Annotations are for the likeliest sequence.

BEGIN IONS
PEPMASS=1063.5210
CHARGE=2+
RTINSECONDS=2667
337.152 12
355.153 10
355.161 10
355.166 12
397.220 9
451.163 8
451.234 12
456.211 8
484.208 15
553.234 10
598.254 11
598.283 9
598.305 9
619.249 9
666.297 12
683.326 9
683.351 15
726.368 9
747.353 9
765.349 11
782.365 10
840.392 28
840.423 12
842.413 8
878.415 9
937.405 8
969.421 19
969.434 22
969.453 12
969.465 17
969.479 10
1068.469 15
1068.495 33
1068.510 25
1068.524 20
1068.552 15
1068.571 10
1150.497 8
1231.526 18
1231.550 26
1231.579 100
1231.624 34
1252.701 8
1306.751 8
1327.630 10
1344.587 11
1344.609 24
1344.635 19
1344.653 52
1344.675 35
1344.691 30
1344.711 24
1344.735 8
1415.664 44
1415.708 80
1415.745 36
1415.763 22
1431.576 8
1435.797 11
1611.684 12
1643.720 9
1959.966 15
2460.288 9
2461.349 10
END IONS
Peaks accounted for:
y3+ 451.234
y4+ 598.305
y5+ 726.368
y6+ 840.392
y7+ 969.434
y8+ 1068.510
y9+ 1231.579
y10+ 1344.653
y11+ 1415.708
b3+ 355.161
b4+ 484.208
b5+ 598.254
b7+ 782.365
y10-NH3+ 1327.630
b3-H2O+ 337.152
b7-NH3+ 765.349
b8-NH3+ 878.415
a4+ 456.211
Rank 1: [Gln->pyro-Glu]-QKDENLALYVENQFREF
ID confidence: near certain, 99%
Modifications: cyclisation to pyroglutamate on the N-terminus | Calculated mass: 2125.0116 Da | Precursor error: +7.4 ppm | Intensity explained: 38% | Cleavages seen: 12 of 16 | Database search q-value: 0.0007 | From protein: Transferrin receptor protein 1 (TFRC, P02786) | Location: 160-176 | Stretches of unproven order: Q1-D3, R15-F17

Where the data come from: Sampled organism(s): Homo sapiens. Conditions of this sample: run type: fraction series; strain: IHW09013; material: HLA-homozygous B lymphoblastoid cells; medium: RPMI with 15% fetal bovine serum and sodium pyruvate; extract: HLA-DQ-bound peptides (SPVL3 antibody affinity eluate); fraction: RP-HPLC fraction 27. Enzyme field: none; sample not digested. MS used: TripleTOF 5600.